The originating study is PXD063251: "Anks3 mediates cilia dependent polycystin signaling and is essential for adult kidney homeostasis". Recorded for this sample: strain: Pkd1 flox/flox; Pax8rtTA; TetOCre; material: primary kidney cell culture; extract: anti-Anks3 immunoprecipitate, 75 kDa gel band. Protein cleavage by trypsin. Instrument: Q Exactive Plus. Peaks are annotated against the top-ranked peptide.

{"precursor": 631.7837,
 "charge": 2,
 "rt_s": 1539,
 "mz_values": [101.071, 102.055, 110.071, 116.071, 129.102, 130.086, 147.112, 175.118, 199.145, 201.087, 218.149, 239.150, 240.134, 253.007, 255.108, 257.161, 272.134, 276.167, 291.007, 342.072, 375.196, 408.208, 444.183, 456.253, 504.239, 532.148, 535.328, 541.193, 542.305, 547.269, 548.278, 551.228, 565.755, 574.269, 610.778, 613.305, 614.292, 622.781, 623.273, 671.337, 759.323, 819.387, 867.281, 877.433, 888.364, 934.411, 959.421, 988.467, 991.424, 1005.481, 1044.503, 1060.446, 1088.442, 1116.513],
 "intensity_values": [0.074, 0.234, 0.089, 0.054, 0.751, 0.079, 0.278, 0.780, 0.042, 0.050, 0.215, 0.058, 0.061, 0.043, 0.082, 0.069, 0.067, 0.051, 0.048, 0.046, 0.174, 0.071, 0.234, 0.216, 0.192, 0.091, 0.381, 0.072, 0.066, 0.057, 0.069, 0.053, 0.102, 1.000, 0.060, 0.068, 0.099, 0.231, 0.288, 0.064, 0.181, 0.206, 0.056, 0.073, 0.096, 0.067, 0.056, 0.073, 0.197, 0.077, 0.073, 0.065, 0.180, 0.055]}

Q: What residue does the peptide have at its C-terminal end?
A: The residue is arginine (R).

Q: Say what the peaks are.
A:
y1: 175.118
y3: 375.196
y4: 504.239
y7: 819.387
y8: 934.411
y9: 991.424
y10^2: 574.269
b2: 272.134
b4: 444.183
b7: 759.323
b8: 888.364
b10: 1088.442
y10-NH3^2: 565.755
b2-NH3: 255.108
a10: 1060.446
p-H2O^2: 622.781
p-NH3^2: 623.273
int. EA: 201.087
Imm-E: 102.055

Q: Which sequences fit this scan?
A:
#1 DRGDSVEEAER (confidence 99%)